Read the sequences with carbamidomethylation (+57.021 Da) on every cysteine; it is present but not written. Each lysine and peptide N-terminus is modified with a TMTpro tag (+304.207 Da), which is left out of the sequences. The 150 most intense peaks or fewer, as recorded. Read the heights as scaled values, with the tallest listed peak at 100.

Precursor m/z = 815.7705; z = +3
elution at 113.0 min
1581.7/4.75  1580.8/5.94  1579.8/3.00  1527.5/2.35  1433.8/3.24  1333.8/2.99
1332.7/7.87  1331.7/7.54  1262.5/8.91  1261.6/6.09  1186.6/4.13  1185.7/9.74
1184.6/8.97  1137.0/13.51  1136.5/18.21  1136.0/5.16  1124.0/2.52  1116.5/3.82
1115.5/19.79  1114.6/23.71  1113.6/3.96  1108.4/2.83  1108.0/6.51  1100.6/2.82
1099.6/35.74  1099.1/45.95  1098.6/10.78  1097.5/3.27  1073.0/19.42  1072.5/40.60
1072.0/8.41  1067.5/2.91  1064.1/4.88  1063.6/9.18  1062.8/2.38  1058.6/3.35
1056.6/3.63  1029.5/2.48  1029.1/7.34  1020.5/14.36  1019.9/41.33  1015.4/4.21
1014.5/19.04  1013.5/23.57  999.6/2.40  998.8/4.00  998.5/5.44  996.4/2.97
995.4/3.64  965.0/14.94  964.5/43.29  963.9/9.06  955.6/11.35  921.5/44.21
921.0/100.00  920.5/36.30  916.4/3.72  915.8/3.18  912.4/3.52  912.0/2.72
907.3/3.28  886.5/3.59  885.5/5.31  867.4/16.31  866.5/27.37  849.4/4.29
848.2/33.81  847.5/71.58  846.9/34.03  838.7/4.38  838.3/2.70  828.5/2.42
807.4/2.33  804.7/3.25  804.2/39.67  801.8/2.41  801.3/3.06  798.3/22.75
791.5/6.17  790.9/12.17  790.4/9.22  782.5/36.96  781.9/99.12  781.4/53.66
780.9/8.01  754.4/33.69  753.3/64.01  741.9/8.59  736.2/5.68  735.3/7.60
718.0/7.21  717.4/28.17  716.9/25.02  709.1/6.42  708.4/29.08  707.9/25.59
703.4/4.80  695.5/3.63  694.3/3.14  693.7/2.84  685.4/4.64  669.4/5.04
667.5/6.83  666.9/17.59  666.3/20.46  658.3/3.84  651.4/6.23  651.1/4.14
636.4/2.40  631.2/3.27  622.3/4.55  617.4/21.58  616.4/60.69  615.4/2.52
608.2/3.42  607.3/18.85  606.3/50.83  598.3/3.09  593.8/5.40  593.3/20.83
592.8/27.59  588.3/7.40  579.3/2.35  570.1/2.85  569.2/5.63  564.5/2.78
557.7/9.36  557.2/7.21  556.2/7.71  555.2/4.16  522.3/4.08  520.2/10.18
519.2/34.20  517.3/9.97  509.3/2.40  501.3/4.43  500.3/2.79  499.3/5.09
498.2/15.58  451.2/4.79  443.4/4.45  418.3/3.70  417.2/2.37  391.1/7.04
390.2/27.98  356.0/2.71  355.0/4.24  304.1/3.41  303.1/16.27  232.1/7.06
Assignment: LVVPDGLDAFTFLFSESAGR (confidence 99%)
PTMs: only the fixed ones; Calculated monoisotopic mass: 2444.2912 Da; Mass error: -0.6 ppm; Intensity explained: 44%; Bonds covered: 17 of 19; Protein: Phosphoribosylformylglycinamidine synthase subunit PurL (purL, A0A291QBA2); Precursor neutral mass: 2444.290 Da; Residues whose order the peaks leave open: P4-D5, L7-D8
Assignments:
- 232.1: y2 +GR
- 303.1: y3 +A
- 390.2: y4 +S
- 519.2: y5 +E
- 606.3: y6 +S
- 753.3: y7 +F
- 866.5: y8 +L
- 1013.5: y9 +F
- 1114.6: y10 +T
- 557.7: y10++
- 1261.6: y11 +F
- 1332.7: y12 +A
- 780.9: y14++ +LD
- 965.0: y18++
- 418.3: b1 +L
- 517.3: b2 +V
- 616.4: b3 +V
- 828.5: b5 +PD
- 885.5: b6 +G
- 1113.6: b8 +LD
- 1184.6: b9 +A
- 592.8: b9++
- 1331.7: b10 +F
- 666.3: b10++
- 717.4: b11++ +T
- 1579.8: b12 +F
- 790.9: b12++
- 846.9: b13++ +L
- 921.0: b14++ +F
- 963.9: b15++ +S
- 1072.5: b17++ +ES
- 1136.5: b19++ +AG
- 501.3: y5-H2O
- 735.3: y7-H2O
- 695.5: b4-H2O
- 707.9: b11-H2O++
- 1098.6: b18-H2O++
- 391.1: y4 isotope
- 520.2: y5 isotope
- 607.3: y6 isotope
- 617.4: b3 isotope
- 754.4: y7 isotope
- 867.4: y8 isotope
- 886.5: b6 isotope
- 1115.5: y10 isotope
- 1333.8: y12 isotope

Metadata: The sample was sourced from Streptomyces formicae. The sample: material: whole-cell biomass; medium: SFM agar; time: 5 days growth. The digesting enzyme was trypsin. For these measurements the instrument was Orbitrap Eclipse and fragmentation was done by CID. The fragment scans are low resolution (about ±0.5 m/z).